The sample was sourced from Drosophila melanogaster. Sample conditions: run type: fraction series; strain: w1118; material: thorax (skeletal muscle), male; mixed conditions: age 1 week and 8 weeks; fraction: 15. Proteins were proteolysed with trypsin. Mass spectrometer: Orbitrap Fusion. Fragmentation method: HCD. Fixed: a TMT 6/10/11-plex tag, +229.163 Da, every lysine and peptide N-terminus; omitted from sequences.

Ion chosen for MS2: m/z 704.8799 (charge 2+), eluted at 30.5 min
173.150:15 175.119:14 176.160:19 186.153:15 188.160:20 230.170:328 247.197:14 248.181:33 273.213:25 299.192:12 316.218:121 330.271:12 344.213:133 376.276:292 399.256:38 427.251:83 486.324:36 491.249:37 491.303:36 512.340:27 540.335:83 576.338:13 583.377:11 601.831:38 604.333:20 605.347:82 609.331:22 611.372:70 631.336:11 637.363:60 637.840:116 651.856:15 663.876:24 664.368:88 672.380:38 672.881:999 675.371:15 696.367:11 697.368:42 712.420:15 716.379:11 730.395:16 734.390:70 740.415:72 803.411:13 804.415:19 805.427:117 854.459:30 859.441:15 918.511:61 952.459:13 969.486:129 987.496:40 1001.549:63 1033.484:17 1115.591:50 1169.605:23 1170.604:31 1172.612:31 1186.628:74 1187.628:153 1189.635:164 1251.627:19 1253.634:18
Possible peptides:
- NM(ox)LAENDK: 0.99
Mods: oxidation on M2
Calculated monoisotopic mass: 1407.7434 Da
Precursor error: +1.3 ppm
Bonds covered: 7 of 7
Measured neutral mass: 1407.745 Da
Assigned peaks: 376.276 is y1, 491.303 is y2, 605.347 is y3, 734.390 is y4, 805.427 is y5, 918.511 is y6, 344.213 is b1, 491.249 is b2, 604.333 is b3, 675.371 is b4, 804.415 is b5, 1033.484 is b7, 716.379 is y4-H2O, 1001.549 is y7-CH4SO, 427.251 is b2-CH4SO, 540.335 is b3-CH4SO, 611.372 is b4-CH4SO, 740.415 is b5-CH4SO, 854.459 is b6-CH4SO, 969.486 is b7-CH4SO, 316.218 is a1, 576.338 is a3, 672.881 is parent-CH4SO++, 696.367 is parent-NH3++, 230.170 is whole tag